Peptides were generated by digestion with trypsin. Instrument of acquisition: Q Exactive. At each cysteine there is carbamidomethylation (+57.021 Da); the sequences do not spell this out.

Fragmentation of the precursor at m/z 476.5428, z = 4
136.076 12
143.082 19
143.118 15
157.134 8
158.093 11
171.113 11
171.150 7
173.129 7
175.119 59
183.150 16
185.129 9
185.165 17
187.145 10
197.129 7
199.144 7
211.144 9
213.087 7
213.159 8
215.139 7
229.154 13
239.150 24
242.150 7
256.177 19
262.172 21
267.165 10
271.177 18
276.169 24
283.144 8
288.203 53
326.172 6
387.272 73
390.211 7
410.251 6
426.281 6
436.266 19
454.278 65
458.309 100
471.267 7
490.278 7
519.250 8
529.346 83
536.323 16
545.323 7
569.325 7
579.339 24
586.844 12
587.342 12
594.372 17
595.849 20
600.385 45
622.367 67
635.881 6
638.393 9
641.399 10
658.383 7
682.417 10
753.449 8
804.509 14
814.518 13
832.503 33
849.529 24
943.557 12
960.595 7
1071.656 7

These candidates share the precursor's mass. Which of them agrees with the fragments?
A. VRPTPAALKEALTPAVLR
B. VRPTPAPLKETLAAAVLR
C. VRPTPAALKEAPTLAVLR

Result: B, VRPTPAPLKETLAAAVLR. Match counts for b and y ions: 9 for A, 18 for B and 9 for C.

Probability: 99%
Assigned peaks:
143.082: internal-AA
143.118: internal-AV-CO
157.134: internal-LA-CO
158.093: y1-NH3
171.113: internal-AV
175.119: y1
183.150: internal-PL-CO
185.129: internal-LA
185.165: internal-VL-CO
187.145: internal-TL-CO
197.129: internal-TL-H2O
211.144: internal-PL
213.159: internal-VL
215.139: internal-TL
239.150: b2-NH3
242.150: internal-AAV
256.177: b2
267.165: b5-H2O++
271.177: y2-NH3
276.169: b5++
288.203: y2
387.272: y3
426.281: a4
436.266: b4-H2O
454.278: b4
458.309: y4
529.346: y5
545.323: b10++
586.844: b11-H2O++
587.342: b11-H2O++ isotope
594.372: a6
595.849: b11++
600.385: y6
622.367: b6
641.399: y12++
682.417: internal-PLKETL
804.509: a8
814.518: y8
832.503: b8
943.557: y9
960.595: b9
1071.656: y10